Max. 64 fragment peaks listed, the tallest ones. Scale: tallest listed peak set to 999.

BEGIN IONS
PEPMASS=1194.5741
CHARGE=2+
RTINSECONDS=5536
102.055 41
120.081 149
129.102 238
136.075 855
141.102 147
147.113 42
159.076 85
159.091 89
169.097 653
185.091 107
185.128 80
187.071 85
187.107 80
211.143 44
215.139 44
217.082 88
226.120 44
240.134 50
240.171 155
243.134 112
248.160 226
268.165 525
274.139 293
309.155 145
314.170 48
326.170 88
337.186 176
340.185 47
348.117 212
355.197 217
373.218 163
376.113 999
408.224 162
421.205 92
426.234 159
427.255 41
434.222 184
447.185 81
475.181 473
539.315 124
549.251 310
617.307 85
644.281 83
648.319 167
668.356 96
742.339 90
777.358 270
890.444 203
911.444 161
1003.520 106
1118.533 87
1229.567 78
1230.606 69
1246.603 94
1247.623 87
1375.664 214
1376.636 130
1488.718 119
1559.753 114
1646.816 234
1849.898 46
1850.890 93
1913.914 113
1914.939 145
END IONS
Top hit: DN(-17.03)YVPAVSALEQDIIEVDADTK (70%); alternatively another sequence or form (30%)
Observed mass: 2387.134 Da
Peak labels:
147.113 y1+
248.160 y2+
434.222 y4+
549.251 y5+
648.319 y6+
777.358 y7+
890.444 y8+
1003.520 y9+
1246.603 y11+
1375.664 y12+
1488.718 y13+
1646.816 y15+
376.113 b3+
475.181 b4+
742.339 b7+
129.102 y1-H2O+
348.117 a3+
447.185 a4+
141.102 int. PA-CO
159.076 int. SA
169.097 int. PA
185.128 int. AL
187.071 int. DA
187.107 int. VS
215.139 int. LE-CO
217.082 int. DT
243.134 int. LE
268.165 int. VPA
314.170 int. ALE
355.197 int. PAVS
426.234 int. PAVSA
539.315 int. PAVSAL
102.055 imm E
136.075 imm Y

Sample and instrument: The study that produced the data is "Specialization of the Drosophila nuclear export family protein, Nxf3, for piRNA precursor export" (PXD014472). organism=Drosophila melanogaster. The study asks how piRNA precursors from dual-strand clusters in Drosophila ovaries are exported from the nucleus, and identifies Bootlegger and Nxf3 as required factors. Nxf3 was immunoprecipitated from wild-type ovaries and its co-purifying proteins were identified by mass spectrometry. The peptides come from proteins digested with trypsin. Instrument and fragmentation method: Q Exactive HF, HCD.